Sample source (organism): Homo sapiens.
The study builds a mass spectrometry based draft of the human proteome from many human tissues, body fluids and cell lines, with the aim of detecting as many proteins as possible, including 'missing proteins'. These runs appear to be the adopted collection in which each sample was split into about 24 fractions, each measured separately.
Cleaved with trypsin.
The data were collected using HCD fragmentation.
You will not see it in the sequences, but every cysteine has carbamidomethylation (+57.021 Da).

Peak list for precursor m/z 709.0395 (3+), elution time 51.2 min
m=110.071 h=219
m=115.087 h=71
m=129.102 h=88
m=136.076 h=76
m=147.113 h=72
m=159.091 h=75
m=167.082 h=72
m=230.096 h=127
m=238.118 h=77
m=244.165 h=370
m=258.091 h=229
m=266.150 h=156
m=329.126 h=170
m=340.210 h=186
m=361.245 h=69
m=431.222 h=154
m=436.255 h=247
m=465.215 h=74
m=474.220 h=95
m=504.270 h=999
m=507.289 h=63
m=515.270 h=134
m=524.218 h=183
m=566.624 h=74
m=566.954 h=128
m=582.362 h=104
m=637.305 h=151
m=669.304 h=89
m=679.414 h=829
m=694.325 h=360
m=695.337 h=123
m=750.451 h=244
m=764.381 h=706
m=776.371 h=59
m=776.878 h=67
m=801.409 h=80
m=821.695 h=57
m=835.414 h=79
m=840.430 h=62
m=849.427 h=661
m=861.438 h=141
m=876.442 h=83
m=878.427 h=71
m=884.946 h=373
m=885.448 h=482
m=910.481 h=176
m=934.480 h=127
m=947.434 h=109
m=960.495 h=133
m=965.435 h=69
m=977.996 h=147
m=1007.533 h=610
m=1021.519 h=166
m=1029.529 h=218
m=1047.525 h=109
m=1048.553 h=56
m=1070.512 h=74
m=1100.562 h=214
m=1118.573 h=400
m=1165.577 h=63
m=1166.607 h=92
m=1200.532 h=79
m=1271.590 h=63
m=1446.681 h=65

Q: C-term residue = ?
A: Lysine [K].

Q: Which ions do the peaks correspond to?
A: 129.10 -> y1-H2O+, 136.08 -> immonium Y, 147.11 -> y1+, 230.10 -> internal-PC-CO, 244.17 -> y2+, 258.09 -> internal-PC, 266.15 -> internal-APP, 329.13 -> internal-APC, 340.21 -> y6++, 431.22 -> b7++, 436.26 -> internal-PPLQ, 504.27 -> y9++, 515.27 -> b9-H2O++, 582.36 -> y5+, 679.41 -> y6+, 750.45 -> y7+, 764.38 -> b6+, 861.44 -> b7+, 910.48 -> y8+, 960.50 -> b8+, 978.00 -> y18++, 1007.53 -> y9+, 1029.53 -> b9-H2O+, 1100.56 -> b10-H2O+, 1118.57 -> b10+, 1446.68 -> b13+

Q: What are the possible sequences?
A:
  [Acetyl]-KTYITDPVSAPCAPPLQPK: 0.99

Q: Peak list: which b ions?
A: b6, b7, b8, b10 and b13.

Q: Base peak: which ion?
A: At m/z 504.270 the ion is y9++, which denotes the last 9 residues (PCAPPLQPK), charge 2+.

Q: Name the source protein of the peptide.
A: Lipoma-preferred partner (LPP, Q93052), residues 353 to 371.